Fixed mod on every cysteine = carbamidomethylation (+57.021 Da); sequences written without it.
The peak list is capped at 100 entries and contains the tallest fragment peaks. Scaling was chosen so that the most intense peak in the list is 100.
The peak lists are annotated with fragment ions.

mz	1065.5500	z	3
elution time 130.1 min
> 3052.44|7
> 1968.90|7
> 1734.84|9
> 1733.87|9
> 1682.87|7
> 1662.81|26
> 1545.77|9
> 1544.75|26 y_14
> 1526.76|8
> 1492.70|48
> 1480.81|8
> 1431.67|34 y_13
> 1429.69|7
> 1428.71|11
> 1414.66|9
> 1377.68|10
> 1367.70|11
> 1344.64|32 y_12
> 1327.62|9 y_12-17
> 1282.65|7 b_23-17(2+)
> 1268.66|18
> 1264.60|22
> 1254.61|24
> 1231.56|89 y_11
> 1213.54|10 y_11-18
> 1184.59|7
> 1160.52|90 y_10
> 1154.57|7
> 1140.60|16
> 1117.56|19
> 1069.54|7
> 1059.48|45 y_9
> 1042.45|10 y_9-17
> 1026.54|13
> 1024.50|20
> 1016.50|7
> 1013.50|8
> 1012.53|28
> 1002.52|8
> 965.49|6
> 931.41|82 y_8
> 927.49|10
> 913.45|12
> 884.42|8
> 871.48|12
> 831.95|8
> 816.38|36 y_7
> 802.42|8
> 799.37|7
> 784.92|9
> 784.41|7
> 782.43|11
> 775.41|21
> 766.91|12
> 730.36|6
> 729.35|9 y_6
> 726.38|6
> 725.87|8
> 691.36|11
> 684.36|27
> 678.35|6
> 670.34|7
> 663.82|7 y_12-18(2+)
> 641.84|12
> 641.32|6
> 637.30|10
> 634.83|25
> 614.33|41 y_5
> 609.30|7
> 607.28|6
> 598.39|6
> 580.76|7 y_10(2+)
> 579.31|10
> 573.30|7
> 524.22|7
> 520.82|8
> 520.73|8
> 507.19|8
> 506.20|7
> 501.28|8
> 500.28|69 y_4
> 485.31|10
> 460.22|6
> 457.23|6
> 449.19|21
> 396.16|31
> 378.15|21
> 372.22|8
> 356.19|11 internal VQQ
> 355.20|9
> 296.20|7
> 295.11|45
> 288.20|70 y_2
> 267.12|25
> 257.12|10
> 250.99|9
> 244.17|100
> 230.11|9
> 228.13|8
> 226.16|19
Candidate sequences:
1. [+42.0106]-LKKPSETQELVQQVLSLATQDSDNPDLR [0.90]
Mods: acetylation on the N-terminus; Molecular formula: C136H228N38O50; Calculated mass: 3193.6467 Da; From protein: AP-2 complex subunit beta (AP2B1, P63010); Residues whose order the peaks leave open: L1-V14, P25-D26, L27-R28

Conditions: The sample was obtained from Homo sapiens. Sample conditions: material: cord blood-derived erythroid cells; fraction: SCX fraction 3; method: Q Exactive, label-free. Fragmentation was carried out by HCD.